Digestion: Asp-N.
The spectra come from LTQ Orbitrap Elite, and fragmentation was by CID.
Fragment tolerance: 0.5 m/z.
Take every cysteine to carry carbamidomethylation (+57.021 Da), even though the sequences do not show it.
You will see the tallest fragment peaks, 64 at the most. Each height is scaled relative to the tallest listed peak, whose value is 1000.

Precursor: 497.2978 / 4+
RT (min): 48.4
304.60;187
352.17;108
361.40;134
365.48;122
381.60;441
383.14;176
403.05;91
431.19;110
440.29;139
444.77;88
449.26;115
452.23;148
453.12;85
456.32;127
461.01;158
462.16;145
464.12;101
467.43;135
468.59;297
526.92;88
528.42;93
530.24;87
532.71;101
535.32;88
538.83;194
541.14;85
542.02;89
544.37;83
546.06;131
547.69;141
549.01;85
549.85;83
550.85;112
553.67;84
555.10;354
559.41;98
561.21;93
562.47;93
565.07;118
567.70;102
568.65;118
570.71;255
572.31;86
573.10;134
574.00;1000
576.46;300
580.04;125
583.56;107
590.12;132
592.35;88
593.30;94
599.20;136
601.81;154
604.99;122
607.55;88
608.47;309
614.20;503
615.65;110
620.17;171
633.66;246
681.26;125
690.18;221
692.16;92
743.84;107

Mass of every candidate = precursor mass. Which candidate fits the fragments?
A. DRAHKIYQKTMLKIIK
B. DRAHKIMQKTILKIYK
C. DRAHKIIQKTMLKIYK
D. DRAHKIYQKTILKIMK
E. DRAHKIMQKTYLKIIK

Pick E, DRAHKIMQKTYLKIIK. b and y ions matched in the spectrum: 12 for A, 12 for B, 12 for C, 11 for D and 14 for E.

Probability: 0.99
Identified fragments:
- y10++, 633.66
- y11++, 690.18
- b5, 608.47
- b9++, 555.10
- b15+++ or y5, 614.20